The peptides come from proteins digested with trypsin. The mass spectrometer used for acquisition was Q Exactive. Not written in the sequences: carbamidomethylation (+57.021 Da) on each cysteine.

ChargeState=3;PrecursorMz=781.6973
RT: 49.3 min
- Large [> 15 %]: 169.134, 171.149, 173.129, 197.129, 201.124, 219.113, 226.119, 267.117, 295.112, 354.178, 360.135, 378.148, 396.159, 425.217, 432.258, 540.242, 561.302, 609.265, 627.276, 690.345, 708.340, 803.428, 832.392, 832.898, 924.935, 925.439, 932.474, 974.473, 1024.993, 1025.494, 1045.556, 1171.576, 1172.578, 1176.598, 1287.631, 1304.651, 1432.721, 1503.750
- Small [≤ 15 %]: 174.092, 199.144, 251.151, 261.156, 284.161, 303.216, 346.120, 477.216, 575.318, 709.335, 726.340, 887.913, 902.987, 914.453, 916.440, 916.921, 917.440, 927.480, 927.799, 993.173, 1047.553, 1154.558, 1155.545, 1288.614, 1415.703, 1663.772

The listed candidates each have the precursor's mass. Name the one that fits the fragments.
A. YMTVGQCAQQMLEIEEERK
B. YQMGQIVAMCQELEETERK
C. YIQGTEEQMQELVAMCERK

(A)
A count of matched b and y ions gives 18 for A, 2 for B and 2 for C.

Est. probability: 99%
Labelled peaks:
173.13	int TV-CO
201.12	int TV
267.12	a2
295.11	b2
303.22	y2
346.12	int GQC
360.14	int QCA
378.15	b3-H2O
396.16	b3
432.26	y3
477.22	b4-H2O
561.30	y4
690.35	y5
708.34	y11-NH3^2
803.43	y6
832.39	y13^2
832.90	y13^2+i
887.91	y14-NH3^2
914.45	y7-H2O
924.94	y15^2
925.44	y15^2+i
932.47	y7
974.47	y16^2
1024.99	y17^2
1025.49	y17^2+i
1045.56	y8
1176.60	y9
1287.63	y10-NH3
1304.65	y10
1415.70	y11-NH3
1432.72	y11
1503.75	y12
1663.77	y13